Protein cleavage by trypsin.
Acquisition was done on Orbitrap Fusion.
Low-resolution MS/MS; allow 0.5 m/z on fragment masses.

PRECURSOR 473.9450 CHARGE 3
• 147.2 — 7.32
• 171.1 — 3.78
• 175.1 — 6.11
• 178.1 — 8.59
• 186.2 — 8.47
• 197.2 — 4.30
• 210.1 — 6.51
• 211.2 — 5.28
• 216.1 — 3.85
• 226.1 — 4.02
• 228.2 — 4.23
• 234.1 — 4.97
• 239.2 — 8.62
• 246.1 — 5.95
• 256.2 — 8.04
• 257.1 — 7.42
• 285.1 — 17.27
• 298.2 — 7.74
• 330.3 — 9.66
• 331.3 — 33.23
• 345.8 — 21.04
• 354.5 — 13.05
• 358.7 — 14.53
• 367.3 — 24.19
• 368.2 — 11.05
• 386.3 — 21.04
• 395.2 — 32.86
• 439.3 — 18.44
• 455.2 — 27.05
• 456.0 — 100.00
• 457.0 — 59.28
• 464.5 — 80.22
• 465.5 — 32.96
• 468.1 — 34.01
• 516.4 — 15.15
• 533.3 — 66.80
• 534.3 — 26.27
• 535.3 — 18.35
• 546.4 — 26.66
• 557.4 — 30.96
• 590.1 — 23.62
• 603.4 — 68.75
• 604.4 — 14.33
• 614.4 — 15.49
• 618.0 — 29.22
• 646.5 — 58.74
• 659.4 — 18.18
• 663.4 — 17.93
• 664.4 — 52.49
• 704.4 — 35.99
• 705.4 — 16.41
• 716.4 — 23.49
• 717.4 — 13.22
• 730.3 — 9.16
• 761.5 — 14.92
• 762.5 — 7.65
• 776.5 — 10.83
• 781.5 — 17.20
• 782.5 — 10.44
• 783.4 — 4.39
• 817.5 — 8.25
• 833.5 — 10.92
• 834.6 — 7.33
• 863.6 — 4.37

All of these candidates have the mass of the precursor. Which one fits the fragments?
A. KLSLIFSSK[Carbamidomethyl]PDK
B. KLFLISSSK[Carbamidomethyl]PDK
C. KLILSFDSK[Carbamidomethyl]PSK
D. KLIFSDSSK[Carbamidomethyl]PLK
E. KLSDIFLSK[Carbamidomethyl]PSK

Which one? E, KLSDIFLSK[Carbamidomethyl]PSK. b and y ions with a match: 5 for A, 5 for B, 11 for C, 9 for D and 14 for E.

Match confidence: highly likely
Identified fragments: {"147.2": "y1+ +K", "234.1": "y2+ +S", "331.3": "y3+ +P", "516.4": "y4+ +K[Carbamidomethyl]", "603.4": "y5+ +S", "716.4": "y6+ +L", "863.6": "y7+ +F", "546.4": "y9++ +DI", "590.1": "y10++ +S", "646.5": "y11++ +L", "557.4": "b5+", "704.4": "b6+ +F", "817.5": "b7+ +L", "468.1": "precursor-H2O+++", "604.4": "y5+ M+1", "705.4": "b6+ M+1", "717.4": "y6+ M+1"}